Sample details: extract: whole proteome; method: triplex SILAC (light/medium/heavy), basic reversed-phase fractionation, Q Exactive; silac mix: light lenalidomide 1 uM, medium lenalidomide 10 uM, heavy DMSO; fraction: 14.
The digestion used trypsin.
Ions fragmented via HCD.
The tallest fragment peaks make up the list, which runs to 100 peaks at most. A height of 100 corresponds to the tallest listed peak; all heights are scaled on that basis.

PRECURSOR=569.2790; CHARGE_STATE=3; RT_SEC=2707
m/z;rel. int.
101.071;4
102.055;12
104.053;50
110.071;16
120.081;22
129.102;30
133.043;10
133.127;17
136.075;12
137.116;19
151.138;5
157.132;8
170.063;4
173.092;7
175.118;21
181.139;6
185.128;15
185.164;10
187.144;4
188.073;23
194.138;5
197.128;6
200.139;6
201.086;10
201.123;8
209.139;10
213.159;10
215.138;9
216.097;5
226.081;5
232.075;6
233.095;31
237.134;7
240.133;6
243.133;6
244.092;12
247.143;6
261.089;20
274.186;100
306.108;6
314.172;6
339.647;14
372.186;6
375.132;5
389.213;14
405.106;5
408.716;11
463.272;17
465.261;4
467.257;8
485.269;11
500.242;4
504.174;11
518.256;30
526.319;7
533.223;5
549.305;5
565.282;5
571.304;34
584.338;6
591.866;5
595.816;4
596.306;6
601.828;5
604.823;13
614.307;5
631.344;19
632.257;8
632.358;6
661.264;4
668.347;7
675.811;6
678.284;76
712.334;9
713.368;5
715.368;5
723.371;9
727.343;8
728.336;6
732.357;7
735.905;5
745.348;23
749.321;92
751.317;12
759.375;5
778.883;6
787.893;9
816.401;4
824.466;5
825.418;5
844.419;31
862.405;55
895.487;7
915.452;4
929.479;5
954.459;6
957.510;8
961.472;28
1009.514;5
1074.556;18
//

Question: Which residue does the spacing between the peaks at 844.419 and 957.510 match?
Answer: The spacing comes out at 113.091. That corresponds to leucine or isoleucine (L/I), residue mass 113.084.

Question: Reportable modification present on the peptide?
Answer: Yes, this peptide carries carbamidomethylation on C10.

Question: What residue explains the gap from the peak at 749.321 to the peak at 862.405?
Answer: The gap is 113.084, which matches leucine or isoleucine (L/I), residue mass 113.084.

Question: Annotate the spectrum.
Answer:
- 175.118: y1
- 274.186: y2
- 389.213: y3
- 518.256: y4
- 678.284: y5
- 339.647: y5++
- 749.321: y6
- 862.405: y7
- 961.472: y8
- 1074.556: y9
- 601.828: y10++
- 723.371: y12++
- 787.893: y13++
- 261.089: b2
- 375.132: b3
- 504.174: b4
- 745.348: b6
- 844.419: b7
- 957.510: b8
- 372.186: y3-NH3
- 500.242: y4-H2O
- 661.264: y5-NH3
- 778.883: y13-H2O++
- 727.343: b6-H2O
- 233.095: a2
- 157.132: int. LA-CO
- 185.128: int. LA
- 185.164: int. LV-CO
- 213.159: int. LV
- 216.097: int. EN-CO
- 226.081: int. EN-H2O
- 232.075: int. AC[Carbamidomethyl]
- 244.092: int. EN
- 405.106: int. C[Carbamidomethyl]ED
- 485.269: int. NEKL
- 102.055: immonium E
- 104.053: immonium M
- 133.043: immonium C(cam)

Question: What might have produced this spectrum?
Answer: MENEKLVLAC[Carbamidomethyl]EDVR, probability 99%

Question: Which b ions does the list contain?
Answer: b2, b3, b4, b6, b7 and b8.

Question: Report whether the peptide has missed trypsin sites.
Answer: The enzyme failed to cut after K5, giving a count of 1.

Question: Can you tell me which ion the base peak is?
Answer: The ion at m/z 274.186 is y2, corresponding to the last 2 residues (VR), charge 1+.